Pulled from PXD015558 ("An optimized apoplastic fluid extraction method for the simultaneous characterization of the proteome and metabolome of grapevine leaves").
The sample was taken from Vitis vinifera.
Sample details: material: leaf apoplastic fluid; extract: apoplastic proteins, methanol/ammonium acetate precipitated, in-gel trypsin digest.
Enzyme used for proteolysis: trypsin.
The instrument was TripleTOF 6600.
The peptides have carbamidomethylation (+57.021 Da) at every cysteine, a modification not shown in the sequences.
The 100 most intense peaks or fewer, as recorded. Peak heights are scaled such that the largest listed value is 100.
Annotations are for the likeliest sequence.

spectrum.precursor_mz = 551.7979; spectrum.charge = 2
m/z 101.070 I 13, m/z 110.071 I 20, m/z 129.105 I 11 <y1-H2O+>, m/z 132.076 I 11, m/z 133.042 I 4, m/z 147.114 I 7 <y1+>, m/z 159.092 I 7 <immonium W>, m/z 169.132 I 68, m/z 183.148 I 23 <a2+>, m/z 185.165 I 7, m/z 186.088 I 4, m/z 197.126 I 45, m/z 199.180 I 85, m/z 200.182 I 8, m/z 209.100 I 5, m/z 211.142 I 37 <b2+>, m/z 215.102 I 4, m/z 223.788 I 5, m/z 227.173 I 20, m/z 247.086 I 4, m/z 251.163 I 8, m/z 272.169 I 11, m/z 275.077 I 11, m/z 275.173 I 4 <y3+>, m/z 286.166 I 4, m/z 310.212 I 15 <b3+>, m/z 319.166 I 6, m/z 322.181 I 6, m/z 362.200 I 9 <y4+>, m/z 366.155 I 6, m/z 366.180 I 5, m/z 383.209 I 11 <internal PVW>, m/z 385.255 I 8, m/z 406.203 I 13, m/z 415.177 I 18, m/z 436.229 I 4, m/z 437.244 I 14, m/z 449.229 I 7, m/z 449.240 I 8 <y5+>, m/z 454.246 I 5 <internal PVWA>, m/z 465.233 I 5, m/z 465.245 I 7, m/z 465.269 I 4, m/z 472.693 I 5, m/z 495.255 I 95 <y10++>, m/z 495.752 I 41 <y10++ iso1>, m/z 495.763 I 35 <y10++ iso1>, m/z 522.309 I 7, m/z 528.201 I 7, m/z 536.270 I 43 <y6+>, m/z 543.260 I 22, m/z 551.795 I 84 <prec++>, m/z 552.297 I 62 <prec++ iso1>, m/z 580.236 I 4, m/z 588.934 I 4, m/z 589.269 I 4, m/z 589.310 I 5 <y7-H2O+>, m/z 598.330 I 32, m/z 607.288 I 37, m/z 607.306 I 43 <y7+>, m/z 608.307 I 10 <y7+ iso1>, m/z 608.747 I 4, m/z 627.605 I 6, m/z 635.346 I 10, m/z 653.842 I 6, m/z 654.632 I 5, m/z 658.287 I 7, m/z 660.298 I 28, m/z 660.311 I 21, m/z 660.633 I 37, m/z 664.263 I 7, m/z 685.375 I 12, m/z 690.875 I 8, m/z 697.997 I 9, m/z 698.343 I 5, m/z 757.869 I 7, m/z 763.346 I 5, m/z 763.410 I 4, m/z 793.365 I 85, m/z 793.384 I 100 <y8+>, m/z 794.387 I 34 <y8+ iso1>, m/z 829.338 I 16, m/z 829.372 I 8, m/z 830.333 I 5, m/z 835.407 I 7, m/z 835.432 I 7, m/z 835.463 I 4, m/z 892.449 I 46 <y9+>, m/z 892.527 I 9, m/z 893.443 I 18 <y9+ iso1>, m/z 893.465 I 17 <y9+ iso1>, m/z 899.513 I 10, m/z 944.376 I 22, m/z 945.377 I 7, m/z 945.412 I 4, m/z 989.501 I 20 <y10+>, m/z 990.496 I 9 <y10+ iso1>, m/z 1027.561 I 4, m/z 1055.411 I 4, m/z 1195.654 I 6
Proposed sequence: IPVWASSSGAK
P(correct): 99%
Theoretical neutral mass: 1101.5819 Da
Explained intensity: 46%